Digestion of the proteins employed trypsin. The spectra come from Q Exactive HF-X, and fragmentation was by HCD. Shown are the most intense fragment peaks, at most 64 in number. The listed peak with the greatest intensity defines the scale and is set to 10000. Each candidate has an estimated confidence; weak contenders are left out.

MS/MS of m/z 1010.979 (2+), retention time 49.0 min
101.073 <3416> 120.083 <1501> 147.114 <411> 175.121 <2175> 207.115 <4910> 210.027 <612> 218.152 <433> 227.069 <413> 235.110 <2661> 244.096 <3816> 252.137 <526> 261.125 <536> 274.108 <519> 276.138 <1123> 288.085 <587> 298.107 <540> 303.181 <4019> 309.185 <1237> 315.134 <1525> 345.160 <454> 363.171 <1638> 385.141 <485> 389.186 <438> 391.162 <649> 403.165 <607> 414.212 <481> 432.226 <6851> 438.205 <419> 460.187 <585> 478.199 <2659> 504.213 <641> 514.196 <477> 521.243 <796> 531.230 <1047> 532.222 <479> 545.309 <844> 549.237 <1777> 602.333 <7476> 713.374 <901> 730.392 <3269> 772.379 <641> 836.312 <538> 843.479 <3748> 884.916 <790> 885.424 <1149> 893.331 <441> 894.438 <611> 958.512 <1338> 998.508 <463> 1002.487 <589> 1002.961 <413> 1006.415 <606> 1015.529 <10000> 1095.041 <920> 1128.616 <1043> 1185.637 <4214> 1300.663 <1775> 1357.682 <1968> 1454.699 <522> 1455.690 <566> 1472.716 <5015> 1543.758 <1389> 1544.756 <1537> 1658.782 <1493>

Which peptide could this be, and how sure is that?
SFQDAN[Deamidated]GDGIGDLQGIEQR [confident, 99%]

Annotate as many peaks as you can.
* 101.07 = immonium Q
* 120.08 = immonium F
* 175.12 = y1
* 207.12 = a2
* 235.11 = b2
* 244.10 = internal-QD
* 276.14 = internal-FQ
* 288.09 = internal-N[Deamidated]GD
* 303.18 = y2
* 315.13 = internal-QDA
* 345.16 = b3-18
* 363.17 = b3
* 414.21 = y3-18
* 432.23 = y3
* 460.19 = b4-18
* 478.20 = b4
* 521.24 = a5
* 531.23 = b5-18
* 545.31 = y4
* 549.24 = b5
* 602.33 = y5
* 730.39 = y6
* 772.38 = y15^2
* 836.31 = b8
* 843.48 = y7
* 884.92 = y17-18^2
* 885.42 = y17-18^2 13C
* 893.33 = b9
* 958.51 = y8
* 998.51 = y9-17
* 1006.42 = b10
* 1015.53 = y9
* 1128.62 = y10
* 1185.64 = y11
* 1300.66 = y12
* 1357.68 = y13
* 1454.70 = y14-18
* 1455.69 = y14-17
* 1472.72 = y14
* 1543.76 = y15
* 1544.76 = y15 13C
* 1658.78 = y16

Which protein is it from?
Alpha-glucosidase (KII88_07555, A0AB35G0W7, Leuconostoc gelidum), residues 20 to 38 (shared; other genes: 2).